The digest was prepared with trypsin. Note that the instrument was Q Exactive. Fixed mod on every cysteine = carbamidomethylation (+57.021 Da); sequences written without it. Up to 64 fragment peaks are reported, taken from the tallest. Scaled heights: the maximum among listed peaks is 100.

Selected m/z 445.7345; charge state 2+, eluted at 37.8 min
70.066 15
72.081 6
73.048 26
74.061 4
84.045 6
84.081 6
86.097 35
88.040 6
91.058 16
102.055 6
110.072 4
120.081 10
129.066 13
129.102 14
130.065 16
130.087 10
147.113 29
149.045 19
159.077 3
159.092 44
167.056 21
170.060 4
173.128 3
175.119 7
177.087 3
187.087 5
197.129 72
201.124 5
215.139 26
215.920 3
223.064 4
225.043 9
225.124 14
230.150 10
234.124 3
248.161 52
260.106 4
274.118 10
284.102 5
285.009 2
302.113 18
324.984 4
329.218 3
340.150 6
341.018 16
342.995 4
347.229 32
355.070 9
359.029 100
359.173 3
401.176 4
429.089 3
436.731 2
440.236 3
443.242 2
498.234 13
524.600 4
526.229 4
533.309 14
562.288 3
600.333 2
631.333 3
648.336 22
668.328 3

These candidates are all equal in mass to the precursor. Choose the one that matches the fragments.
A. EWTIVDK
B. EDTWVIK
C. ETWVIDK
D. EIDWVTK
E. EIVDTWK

Choice D (EIDWVTK). Looking at matched b and y ions, we get 1 for A, 1 for B, 1 for C, 5 for D and 2 for E.

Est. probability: 0.98
Peak labels:
Imm-V 72.08
Imm-T 74.06
Imm-E-18 84.05
Imm-K-17 84.08
Imm-L/I 86.10
Imm-D 88.04
a1 102.06
y1-18 129.10
y1-17 130.09
y1 147.11
Imm-W 159.09
a2 215.14
b2-18 225.12
y2-18 230.15
y2 248.16
y3-18 329.22
b3-18 340.15
y3 347.23
p-18^2 436.73
b4-18 526.23
y4 533.31
y5 648.34